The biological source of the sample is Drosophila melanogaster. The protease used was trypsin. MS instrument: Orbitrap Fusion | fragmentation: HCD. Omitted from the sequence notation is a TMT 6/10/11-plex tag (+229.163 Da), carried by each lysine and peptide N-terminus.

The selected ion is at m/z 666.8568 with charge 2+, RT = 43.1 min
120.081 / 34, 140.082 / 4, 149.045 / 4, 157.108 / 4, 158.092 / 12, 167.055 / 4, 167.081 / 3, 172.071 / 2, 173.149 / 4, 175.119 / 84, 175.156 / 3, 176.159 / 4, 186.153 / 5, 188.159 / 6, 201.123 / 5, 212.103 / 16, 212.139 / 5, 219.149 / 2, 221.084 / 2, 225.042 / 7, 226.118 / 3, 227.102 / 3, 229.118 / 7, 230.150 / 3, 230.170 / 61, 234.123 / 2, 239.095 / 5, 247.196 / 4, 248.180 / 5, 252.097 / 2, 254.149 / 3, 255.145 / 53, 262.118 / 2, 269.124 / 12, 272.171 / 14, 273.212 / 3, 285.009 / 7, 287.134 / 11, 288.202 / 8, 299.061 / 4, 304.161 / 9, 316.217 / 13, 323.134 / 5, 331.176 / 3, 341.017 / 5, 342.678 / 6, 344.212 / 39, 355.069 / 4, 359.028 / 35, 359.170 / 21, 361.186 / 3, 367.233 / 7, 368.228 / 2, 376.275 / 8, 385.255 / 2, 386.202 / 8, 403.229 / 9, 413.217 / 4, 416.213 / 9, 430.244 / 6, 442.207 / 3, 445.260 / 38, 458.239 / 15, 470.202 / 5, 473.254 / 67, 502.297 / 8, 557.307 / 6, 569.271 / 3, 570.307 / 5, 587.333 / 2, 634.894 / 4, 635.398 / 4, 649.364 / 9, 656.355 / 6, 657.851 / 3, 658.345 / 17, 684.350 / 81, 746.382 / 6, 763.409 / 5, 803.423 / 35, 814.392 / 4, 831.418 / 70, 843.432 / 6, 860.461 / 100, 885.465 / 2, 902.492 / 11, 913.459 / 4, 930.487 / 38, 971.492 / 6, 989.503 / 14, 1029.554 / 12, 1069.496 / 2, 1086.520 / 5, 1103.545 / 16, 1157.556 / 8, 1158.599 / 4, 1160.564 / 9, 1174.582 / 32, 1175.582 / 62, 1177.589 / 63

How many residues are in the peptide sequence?
Length: 9 residues.

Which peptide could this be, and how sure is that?
NEPNFVVER
ID confidence: 99%

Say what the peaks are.
175.119 → y1
304.161 → y2
403.229 → y3
502.297 → y4
649.364 → y5
763.409 → y6
860.461 → y7
989.503 → y8
344.212 → b1
473.254 → b2
570.307 → b3
684.350 → b4
831.418 → b5
930.487 → b6
1029.554 → b7
1158.599 → b8
157.108 → y1-H2O
158.092 → y1-NH3
287.134 → y2-NH3
386.202 → y3-NH3
746.382 → y6-NH3
843.432 → y7-NH3
971.492 → y8-H2O
814.392 → b5-NH3
913.459 → b6-NH3
316.217 → a1
445.260 → a2
656.355 → a4
803.423 → a5
902.492 → a6
657.851 → parent-H2O++
658.345 → parent-NH3++
201.123 → internal VE-CO
212.103 → internal PN
227.102 → internal EP
229.118 → internal VE
234.123 → internal NF-CO
262.118 → internal NF
359.170 → internal PNF
361.186 → internal NFV
458.239 → internal PNFV
557.307 → internal PNFVV
120.081 → imm F
230.170 → cleaved tag

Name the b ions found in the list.
b1, b2, b3, b4, b5, b6, b7 and b8.

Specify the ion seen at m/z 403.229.
The peak at m/z 403.229 comes from y3, that is, the last 3 residues (VER), charge 1+.